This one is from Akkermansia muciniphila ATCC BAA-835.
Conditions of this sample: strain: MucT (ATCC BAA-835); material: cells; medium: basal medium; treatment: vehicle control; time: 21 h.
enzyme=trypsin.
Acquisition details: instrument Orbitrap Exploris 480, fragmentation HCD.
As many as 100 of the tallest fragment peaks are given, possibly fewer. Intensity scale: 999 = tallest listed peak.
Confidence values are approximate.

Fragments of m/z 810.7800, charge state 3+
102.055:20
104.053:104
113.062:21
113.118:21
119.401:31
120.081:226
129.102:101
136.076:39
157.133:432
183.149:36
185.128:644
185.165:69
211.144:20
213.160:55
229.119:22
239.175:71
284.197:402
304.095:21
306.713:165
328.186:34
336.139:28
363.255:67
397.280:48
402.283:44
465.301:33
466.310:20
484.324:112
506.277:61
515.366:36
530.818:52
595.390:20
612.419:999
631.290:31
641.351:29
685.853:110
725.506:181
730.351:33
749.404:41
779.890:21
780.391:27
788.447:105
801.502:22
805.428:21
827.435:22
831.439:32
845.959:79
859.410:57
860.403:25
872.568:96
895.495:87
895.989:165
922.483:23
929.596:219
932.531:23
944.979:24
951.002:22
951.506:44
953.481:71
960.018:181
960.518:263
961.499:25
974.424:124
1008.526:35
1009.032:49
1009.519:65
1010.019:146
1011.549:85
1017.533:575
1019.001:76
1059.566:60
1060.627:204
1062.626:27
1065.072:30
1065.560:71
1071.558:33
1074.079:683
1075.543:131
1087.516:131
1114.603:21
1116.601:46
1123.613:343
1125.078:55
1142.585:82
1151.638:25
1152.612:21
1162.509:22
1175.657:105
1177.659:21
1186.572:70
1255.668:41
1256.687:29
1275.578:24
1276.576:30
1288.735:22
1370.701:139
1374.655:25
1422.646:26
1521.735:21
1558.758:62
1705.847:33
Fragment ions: 402.283 y(3) +VRK | 515.366 y(4) +I | 612.419 y(5) +P | 306.713 y(5)^2 | 725.506 y(6) +L | 363.255 y(6)^2 | 872.568 y(7) +F | 929.596 y(8) +G | 465.301 y(8)^2 | 1060.627 y(9) +M | 530.818 y(9)^2 | 1175.657 y(10) +D | 1288.735 y(11) +L | 788.447 y(13)^2 +RM | 845.959 y(14)^2 +D | 895.495 y(15)^2 +V | 960.018 y(16)^2 +E | 1017.533 y(17)^2 +D | 1074.079 y(18)^2 +L | 1123.613 y(19)^2 +V | 749.404 y(19)^3 | 185.128 b(2) +AL | 284.197 b(3) +V | 397.280 b(4) +L | 641.351 b(6) +DE | 1011.549 b(9) +VDR | 506.277 b(9)^2 | 1142.585 b(10) +M | 1255.668 b(11) +L | 1370.701 b(12) +D | 685.853 b(12)^2 | 1558.758 b(14) +MG | 779.890 b(14)^2 | 1705.847 b(15) +F | 129.102 y(1)-H2O | 595.390 y(5)-NH3 | 951.002 y(16)-H2O^2 | 951.506 y(16)-NH3^2 | 1008.526 y(17)-H2O^2 | 1065.072 y(18)-H2O^2 | 1065.560 y(18)-NH3^2 | 1114.603 y(19)-H2O^2 | 157.133 a(2) | 183.149 int. LP-CO | 185.165 int. LV-CO | 211.144 int. LP | 213.160 int. LV | 229.119 int. LD | 304.095 int. DMG | 328.186 int. VLD | 336.139 int. MGF | 466.310 int. PIVR | 102.055 immonium E | 104.053 immonium M | 120.081 immonium F | 780.391 b(14)^2 iso1 | 895.989 y(15)^2 iso1 | 960.518 y(16)^2 iso1 | 1009.032 y(17)-H2O^2 iso1
Call: ALVLDEVDRMLDMGFLPIVRK, probability 99%
Chemical formula: C109H184N28O30S2
Monoisotopic mass: 2429.3175 Da
Mass error: +0.3 ppm
Backbone bonds with an ion: 17 of 20
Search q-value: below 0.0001
Species: Akkermansia muciniphila
Measured neutral mass: 2429.318 Da
Residues whose order the peaks leave open: A1-L2, V19-K21